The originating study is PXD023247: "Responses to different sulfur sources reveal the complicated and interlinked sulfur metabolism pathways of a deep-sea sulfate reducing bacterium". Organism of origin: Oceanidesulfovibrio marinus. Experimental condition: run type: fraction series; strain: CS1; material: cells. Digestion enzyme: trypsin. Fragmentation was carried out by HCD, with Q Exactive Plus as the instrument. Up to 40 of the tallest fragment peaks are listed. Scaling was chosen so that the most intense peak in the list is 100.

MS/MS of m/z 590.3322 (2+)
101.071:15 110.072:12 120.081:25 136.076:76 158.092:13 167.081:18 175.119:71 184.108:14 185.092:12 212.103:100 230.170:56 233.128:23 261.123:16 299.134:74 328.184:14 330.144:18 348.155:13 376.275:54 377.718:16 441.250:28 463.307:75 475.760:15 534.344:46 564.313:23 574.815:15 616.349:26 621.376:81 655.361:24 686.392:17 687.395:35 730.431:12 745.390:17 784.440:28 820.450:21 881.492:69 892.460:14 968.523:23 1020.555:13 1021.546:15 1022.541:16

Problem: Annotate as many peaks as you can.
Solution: 120.081 [Imm-F], 158.092 [y1-NH3], 175.119 [y1], 230.170 [whole tag], 564.313 [y4], 616.349 [b4], 745.390 [b5], 892.460 [b6]

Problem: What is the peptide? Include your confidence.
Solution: [TMT6plex]-LSADEFLR
Chance of being right: 0.99
Close rivals: none found

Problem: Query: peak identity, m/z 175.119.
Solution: The identity of the m/z 175.119 peak is y1: the last residue (R), charge 1+.

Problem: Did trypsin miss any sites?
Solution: Zero missed sites.

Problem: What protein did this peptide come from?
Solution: DNA ligase (ligA, A0ABX6ND56), residues 685 to 692.

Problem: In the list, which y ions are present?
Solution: y1 and y4.